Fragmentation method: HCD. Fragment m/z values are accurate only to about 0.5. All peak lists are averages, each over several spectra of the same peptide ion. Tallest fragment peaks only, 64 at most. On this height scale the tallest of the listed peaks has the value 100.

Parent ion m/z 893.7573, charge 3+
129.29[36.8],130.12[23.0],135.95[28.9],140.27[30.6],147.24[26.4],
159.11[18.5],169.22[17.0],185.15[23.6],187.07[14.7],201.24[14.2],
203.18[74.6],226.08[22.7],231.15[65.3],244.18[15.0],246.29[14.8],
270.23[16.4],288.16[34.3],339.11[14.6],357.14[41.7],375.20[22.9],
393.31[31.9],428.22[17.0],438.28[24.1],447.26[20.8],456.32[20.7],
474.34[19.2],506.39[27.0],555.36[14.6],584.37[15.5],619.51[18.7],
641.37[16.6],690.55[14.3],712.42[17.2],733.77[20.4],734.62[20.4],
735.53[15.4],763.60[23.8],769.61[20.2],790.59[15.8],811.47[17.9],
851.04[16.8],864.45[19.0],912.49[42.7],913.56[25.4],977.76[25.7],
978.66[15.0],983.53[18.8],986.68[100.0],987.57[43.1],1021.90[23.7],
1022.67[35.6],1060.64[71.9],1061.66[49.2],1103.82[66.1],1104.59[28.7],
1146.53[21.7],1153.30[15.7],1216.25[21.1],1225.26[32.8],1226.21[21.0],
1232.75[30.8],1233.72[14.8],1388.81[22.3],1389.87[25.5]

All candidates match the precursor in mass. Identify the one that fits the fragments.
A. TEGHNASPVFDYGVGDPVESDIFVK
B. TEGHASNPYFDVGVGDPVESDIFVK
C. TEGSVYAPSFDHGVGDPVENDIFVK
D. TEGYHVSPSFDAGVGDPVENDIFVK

The peptide is TEGSVYAPSFDHGVGDPVENDIFVK (C). b and y ions with a match: 10 for A, 9 for B, 19 for C and 12 for D.

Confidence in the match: firm
Annotated peaks: 147.24 y1, 246.29 y2, 393.31 y3, 506.39 y4, 864.45 y7, 1060.64 y9, 1232.75 y11, 1388.81 y13, 763.60 y14++, 986.68 y18++, 1103.82 y20++, 1153.30 y21++, 1225.26 y23++, 231.15 b2, 288.16 b3, 375.20 b4, 474.34 b5, 1216.25 y23-H2O++, 270.23 b3-H2O, 357.14 b4-H2O, 456.32 b5-H2O, 203.18 a2, 1061.66 y9 13C, 1233.72 y11 13C